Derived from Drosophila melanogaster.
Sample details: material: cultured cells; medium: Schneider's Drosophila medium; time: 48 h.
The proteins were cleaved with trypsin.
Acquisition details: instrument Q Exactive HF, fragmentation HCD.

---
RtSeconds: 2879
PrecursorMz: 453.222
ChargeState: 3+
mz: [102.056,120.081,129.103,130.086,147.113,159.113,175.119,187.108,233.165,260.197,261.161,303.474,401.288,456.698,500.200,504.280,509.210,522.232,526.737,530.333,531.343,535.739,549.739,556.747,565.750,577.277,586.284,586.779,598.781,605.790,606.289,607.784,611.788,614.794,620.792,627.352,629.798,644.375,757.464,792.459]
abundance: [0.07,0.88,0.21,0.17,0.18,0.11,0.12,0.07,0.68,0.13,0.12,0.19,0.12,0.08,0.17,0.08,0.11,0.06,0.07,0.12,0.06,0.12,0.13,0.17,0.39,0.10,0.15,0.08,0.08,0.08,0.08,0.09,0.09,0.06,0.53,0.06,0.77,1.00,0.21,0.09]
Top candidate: VSSTLSGLEGELK plus a calcium ion in place of two protons (+37.947 Da), site not determined (confidence 0.40)
Annotation:
| m/z | ion |
|---|---|
| 102.056 | immonium E |
| 129.103 | y1-18 |
| 130.086 | y1-17 |
| 147.113 | y1 |
| 159.113 | a2 |
| 187.108 | b2 |
| 260.197 | y2 |
| 577.277 | y11-18^2 |
| 586.284 | y11^2 |
| 620.792 | y12-18^2 |
| 629.798 | y12^2 |